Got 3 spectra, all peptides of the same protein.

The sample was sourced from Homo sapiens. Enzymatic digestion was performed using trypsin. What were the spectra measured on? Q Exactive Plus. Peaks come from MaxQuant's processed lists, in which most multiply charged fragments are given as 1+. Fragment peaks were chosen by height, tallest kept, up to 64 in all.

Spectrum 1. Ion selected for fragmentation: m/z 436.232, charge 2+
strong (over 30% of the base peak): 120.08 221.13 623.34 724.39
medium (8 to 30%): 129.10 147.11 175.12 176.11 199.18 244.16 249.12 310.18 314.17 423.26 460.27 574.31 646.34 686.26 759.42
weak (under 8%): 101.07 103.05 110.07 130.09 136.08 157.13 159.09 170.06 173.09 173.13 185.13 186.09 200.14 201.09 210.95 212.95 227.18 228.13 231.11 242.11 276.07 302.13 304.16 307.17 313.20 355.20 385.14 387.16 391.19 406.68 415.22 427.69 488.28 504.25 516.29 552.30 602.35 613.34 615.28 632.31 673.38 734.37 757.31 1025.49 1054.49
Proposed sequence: FTAEIYK
Confidence: firm, 99%
Peak annotations:
- 120.08: immonium F
- 129.10: y1-H2O
- 130.09: y1-NH3
- 136.08: immonium Y
- 147.11: y1
- 173.09: internal-TA
- 201.09: internal-AE
- 221.13: a2
- 231.11: b2-H2O
- 249.12: b2
- 302.13: internal-TAE
- 310.18: y2
- 314.17: internal-AEI
- 415.22: internal-TAEI
- 423.26: y3
- 552.30: y4
- 623.34: y5
- 724.39: y6

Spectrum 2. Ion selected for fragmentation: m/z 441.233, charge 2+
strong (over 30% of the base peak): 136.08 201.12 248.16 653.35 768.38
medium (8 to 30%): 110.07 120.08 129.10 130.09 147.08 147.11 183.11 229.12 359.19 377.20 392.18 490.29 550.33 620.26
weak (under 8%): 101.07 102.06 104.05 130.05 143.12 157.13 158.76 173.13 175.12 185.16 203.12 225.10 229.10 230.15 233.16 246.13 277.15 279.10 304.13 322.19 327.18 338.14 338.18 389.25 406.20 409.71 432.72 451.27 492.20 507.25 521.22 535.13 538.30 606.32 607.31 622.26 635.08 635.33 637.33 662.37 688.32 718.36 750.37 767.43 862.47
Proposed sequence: LDYLETK
Confidence: firm, 99%
Peak annotations:
- 102.06: immonium E
- 129.10: y1-H2O
- 130.09: y1-NH3
- 136.08: immonium Y
- 147.11: y1
- 201.12: a2
- 229.12: b2
- 230.15: y2-H2O
- 248.16: y2
- 277.15: internal-YL
- 279.10: internal-DY
- 327.18: y5(2+)
- 359.19: y3-H2O
- 377.20: y3
- 392.18: b3
- 406.20: internal-YLE
- 490.29: y4
- 507.25: internal-YLET
- 635.33: y5-H2O
- 653.35: y5
- 750.37: y6-H2O
- 768.38: y6

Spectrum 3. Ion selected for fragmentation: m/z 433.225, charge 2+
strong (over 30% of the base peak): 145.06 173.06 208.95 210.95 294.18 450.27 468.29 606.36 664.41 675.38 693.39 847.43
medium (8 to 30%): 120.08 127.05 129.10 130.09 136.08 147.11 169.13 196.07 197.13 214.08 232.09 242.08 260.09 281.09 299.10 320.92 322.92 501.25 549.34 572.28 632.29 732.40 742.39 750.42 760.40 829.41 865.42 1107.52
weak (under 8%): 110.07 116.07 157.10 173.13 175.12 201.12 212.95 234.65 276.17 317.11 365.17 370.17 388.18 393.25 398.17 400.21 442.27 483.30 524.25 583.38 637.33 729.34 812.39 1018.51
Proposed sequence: DGSGVGVFK
Confidence: firm, 99%
Peak annotations:
- 120.08: immonium F
- 129.10: y1-H2O
- 130.09: y1-NH3
- 145.06: a2
- 147.11: y1
- 157.10: internal-GV
- 173.06: b2
- 232.09: a3
- 242.08: b3-H2O
- 260.09: b3
- 276.17: y2-H2O
- 294.18: y2
- 299.10: b4-H2O
- 317.11: b4
- 393.25: y3
- 398.17: b5-H2O
- 450.27: y4
- 549.34: y5
- 606.36: y6
- 675.38: y7-H2O
- 693.39: y7
- 732.40: y8-H2O
- 750.42: y8

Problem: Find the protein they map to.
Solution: Protocadherin Fat 1 (FAT1, Q14517).